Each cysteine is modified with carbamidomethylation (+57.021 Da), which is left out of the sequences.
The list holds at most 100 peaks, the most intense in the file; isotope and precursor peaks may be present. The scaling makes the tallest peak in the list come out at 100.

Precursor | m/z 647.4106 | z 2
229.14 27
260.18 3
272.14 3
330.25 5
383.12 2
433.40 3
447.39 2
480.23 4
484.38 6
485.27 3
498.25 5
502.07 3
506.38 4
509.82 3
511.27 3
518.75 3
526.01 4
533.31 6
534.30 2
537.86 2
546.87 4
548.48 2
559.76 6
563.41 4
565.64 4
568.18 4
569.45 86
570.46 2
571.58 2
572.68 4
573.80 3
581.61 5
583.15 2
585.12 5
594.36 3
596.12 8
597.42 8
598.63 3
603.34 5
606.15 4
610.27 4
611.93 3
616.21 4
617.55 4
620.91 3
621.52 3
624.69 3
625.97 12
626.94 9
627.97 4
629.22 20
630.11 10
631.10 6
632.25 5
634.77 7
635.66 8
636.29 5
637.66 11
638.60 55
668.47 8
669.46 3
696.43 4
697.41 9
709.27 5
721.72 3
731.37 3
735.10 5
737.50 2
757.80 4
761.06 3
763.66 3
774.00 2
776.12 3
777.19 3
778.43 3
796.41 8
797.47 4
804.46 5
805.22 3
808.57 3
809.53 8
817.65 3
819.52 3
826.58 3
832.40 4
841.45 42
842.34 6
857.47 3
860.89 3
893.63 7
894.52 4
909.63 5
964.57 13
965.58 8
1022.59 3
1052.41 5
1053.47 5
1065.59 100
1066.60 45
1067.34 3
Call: ALSLLKPAVATPL [almost certain]
Modifications: none | Monoisotopic mass: 1292.8068 Da | Matched intensity: 38% | Cleavages seen: 6 of 12 | Protein: Aminotransferase class I/classII large domain-containing protein (KP509_10G015900, A0A8T2TWG8) | Residues: 475-487 | Observed mass: 1292.807 Da | Order not fixed by the main ion series: A1-S3, K6-V9, P12-L13
Annotated peaks:
229.14 → y2
330.25 → y3
796.41 → y8
909.63 → y9
1022.59 → y10
272.14 → b3
498.25 → b5
893.63 → b9
964.57 → b10
1065.59 → b11
778.43 → y8-H2O
480.23 → b5-H2O
638.60 → prec-H2O 2+
797.47 → y8 isotope
894.52 → b9 isotope
965.58 → b10 isotope
1066.60 → b11 isotope

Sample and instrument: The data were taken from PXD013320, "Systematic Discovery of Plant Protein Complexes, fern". The sample comes from Ceratopteris richardii. Native protein complexes of fern (Ceratopteris richardii) frond extract were separated by size exclusion chromatography to profile co-fractionating proteins. Runs are consecutive fractions of a single separation, with no treatment comparison. Proteolytic enzyme: trypsin. For these measurements the instrument was Orbitrap Fusion. Fragment m/z values are accurate only to about 0.5.